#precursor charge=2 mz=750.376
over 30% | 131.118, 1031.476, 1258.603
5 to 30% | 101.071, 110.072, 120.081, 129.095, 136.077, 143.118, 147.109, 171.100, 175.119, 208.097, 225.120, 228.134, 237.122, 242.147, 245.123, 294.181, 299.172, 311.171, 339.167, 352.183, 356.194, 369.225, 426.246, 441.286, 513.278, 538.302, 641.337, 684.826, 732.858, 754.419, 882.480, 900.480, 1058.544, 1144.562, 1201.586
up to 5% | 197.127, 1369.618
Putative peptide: LQGGIC[Methylthio]QLQSGPPR, probability 99%
PTMs: methylthio (MMTS) blocking on C6
Bonds covered: 11 of 13
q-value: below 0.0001
Protein match: C-type mannose receptor 2 (MRC2, A0A8V0ZTV9)
Position in protein: 1462-1475
Taxon: Gallus gallus
Observed mass: 1498.737 Da
Order not shown by the fragments: L1-Q2
Fragment annotation: 101.071 -> imm. Q, 175.119 -> y1, 228.134 -> GGI internal, 299.172 -> b3, 339.167 -> b4-NH3, 356.194 -> b4, 369.225 -> y3, 426.246 -> y4, 513.278 -> y5, 641.337 -> y6, 684.826 -> y13-H2O^2+, 754.419 -> y7, 882.480 -> y8, 1031.476 -> y9, 1144.562 -> y10, 1201.586 -> y11, 1258.603 -> y12

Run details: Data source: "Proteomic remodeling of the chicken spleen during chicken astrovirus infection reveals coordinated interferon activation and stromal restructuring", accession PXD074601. Species of origin: Gallus gallus. Recorded for this sample: strain: specific-pathogen-free White Leghorn; material: spleen; time: 4 days post-infection. The digest was prepared with trypsin. Instrument of acquisition: Q Exactive.